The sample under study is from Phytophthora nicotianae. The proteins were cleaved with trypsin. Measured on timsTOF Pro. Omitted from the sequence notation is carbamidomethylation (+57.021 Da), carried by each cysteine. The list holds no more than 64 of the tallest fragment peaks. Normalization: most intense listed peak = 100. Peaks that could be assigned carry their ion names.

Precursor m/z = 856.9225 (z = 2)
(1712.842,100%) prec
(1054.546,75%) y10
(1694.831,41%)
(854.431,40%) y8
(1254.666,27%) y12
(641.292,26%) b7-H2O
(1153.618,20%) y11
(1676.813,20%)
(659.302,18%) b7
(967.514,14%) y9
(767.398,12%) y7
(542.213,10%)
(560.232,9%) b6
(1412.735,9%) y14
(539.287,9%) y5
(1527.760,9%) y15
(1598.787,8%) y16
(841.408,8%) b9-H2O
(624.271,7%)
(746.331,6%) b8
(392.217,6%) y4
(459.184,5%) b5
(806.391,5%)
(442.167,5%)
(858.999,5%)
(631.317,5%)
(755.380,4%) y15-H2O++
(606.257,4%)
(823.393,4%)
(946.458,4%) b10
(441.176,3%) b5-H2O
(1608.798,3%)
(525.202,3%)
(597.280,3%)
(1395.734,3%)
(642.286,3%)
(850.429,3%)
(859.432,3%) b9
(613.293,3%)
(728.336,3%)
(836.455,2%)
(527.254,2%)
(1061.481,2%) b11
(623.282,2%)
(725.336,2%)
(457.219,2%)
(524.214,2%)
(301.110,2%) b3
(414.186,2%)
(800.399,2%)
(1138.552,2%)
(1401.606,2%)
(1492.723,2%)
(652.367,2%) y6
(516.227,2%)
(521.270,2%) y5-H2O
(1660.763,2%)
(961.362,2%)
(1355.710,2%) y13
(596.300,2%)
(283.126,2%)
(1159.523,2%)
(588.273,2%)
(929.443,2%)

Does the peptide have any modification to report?
Modifications to report: none.

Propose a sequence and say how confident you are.
NADGTTVSLSDLFTSGK
Confidence: high, 99%
Competing matches: n/a

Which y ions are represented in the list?
y4, y5, y6, y7, y8, y9, y10, y11, y12, y13, y14, y15 and y16.

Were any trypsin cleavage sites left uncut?
Count: 0.